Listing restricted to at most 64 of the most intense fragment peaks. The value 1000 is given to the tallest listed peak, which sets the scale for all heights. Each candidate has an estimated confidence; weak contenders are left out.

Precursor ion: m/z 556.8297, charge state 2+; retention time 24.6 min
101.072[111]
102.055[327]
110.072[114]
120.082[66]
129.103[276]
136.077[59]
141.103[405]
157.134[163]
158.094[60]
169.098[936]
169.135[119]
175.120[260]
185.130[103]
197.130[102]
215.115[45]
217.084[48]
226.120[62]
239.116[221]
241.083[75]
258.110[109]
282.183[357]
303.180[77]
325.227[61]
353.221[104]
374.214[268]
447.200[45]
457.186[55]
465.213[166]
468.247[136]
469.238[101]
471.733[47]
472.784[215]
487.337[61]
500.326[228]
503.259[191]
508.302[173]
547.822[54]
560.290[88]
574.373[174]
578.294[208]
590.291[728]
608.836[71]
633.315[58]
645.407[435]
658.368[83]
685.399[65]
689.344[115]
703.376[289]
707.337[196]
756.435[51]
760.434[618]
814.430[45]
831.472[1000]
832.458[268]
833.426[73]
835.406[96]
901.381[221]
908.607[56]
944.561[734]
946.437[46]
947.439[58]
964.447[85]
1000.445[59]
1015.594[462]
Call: PALADASALKR 0.99
PTMs: none | Elemental formula: C48H85N15O15 | Calculated mass: 1111.6350 Da | Explained intensity: 53% | Protein match: 3-isopropylmalate dehydrogenase (leuB, A0A8S0W8A3) | Taxon: Acididesulfobacillus acetoxydans | Specificity: one end was not made by the enzyme
Fragment assignments: 141.103 [a2] | 157.134 [int(AL-CO)] | 158.094 [y1-NH3] | 169.098 [b2] | 175.120 [y1] | 185.130 [int(AL)] | 258.110 [int(ADA)] | 282.183 [b3] | 325.227 [a4] | 353.221 [b4] | 468.247 [b5] | 472.784 [y9(2+)] | 487.337 [y4] | 508.302 [y10(2+)] | 547.822 [p-H2O(2+)] | 574.373 [y5] | 645.407 [y6] | 760.434 [y7] | 831.472 [y8] | 944.561 [y9] | 1015.594 [y10]

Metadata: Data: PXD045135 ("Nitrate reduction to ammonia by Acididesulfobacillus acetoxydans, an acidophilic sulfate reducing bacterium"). Organism(s): Acididesulfobacillus acetoxydans. Sample details: strain: DSM 29876; material: cells; medium: anoxic basal medium with glycerol and yeast extract; time: mid-exponential phase; treatment: sulfate as electron acceptor (20 mM sulfate). The digest was prepared with trypsin. The spectra come from Orbitrap Exploris 480, and fragmentation was by HCD.